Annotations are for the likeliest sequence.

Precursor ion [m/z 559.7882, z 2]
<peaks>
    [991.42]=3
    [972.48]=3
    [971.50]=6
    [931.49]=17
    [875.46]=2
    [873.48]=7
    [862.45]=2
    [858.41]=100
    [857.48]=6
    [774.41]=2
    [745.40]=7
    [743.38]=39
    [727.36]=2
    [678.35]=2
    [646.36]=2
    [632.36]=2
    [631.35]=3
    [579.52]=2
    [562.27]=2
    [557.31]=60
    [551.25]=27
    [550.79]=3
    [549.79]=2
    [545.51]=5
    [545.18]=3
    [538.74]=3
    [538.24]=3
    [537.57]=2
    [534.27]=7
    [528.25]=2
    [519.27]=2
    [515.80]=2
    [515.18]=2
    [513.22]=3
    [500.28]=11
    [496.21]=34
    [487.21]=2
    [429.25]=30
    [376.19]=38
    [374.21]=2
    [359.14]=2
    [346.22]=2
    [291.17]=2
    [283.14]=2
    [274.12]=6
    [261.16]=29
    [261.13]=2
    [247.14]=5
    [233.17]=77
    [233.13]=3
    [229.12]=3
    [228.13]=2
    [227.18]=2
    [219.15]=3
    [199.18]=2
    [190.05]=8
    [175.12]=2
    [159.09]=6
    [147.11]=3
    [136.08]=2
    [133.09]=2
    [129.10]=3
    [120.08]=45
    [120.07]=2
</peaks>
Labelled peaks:
* 858.41 = y8
* 233.17 = a2
* 557.31 = y6
* 120.08 = imm(F)
* 743.38 = y7
* 376.19 = b3
* 429.25 = y4
* 261.16 = b2
* 500.28 = y5
* 534.27 = a4
* 159.09 = imm(W)
* 971.50 = y9
* 129.10 = y1-H2O
* 147.11 = y1
* 229.12 = int(LD)
* 562.27 = b4
* 359.14 = int(DWG)
* 283.14 = int(APN)
Interpretation: FLDWGAPNAK
ID confidence: 0.99
Calculated mass: 1117.5556 Da
Protein's organism: Homo sapiens

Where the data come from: Species: Homo sapiens. The proteins underwent trypsin digestion. For these spectra the fragmentation method was HCD.